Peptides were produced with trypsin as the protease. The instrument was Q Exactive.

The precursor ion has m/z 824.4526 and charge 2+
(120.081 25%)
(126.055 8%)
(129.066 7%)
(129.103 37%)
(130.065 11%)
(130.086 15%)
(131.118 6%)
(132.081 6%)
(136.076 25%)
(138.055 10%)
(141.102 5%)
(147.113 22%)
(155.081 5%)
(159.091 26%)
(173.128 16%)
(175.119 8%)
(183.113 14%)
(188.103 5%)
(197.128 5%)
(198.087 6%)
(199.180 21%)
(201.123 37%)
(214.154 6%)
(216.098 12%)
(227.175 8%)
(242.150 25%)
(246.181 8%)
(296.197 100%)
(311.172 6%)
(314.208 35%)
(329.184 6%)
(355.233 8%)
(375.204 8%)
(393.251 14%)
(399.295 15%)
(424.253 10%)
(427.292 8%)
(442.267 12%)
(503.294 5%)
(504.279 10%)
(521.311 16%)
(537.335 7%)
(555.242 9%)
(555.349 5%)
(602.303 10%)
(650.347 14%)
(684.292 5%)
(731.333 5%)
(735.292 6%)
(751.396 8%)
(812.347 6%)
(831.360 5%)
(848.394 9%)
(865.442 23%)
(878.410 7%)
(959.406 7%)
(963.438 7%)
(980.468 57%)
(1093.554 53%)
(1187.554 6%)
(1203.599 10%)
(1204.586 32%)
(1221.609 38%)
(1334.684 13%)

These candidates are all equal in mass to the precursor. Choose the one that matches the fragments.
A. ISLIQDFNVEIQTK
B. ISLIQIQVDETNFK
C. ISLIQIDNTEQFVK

C - ISLIQIDNTEQFVK.

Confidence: firm, 99%
Fragment assignments:
m/z 147.113: y1
m/z 246.181: y2
m/z 393.251: y3
m/z 521.311: y4
m/z 650.347: y5
m/z 751.396: y6
m/z 865.442: y7
m/z 980.468: y8
m/z 1093.554: y9
m/z 1221.609: y10
m/z 1334.684: y11
m/z 201.123: b2
m/z 314.208: b3
m/z 427.292: b4
m/z 555.349: b5
m/z 129.103: y1-H2O
m/z 130.086: y1-NH3
m/z 503.294: y4-H2O
m/z 504.279: y4-NH3
m/z 963.438: y8-NH3
m/z 1203.599: y10-H2O
m/z 1204.586: y10-NH3
m/z 602.303: y10-H2O++
m/z 183.113: b2-H2O
m/z 296.197: b3-H2O
m/z 537.335: b5-H2O
m/z 173.128: a2
m/z 399.295: a4
m/z 188.103: NT-CO internal
m/z 198.087: NT-H2O internal
m/z 199.180: LI-CO internal
m/z 214.154: IQ-CO internal
m/z 216.098: NT internal
m/z 227.175: LI internal
m/z 242.150: IQ internal
m/z 355.233: LIQ internal
m/z 375.204: QFV internal
m/z 442.267: SLIQ internal
m/z 120.081: immonium F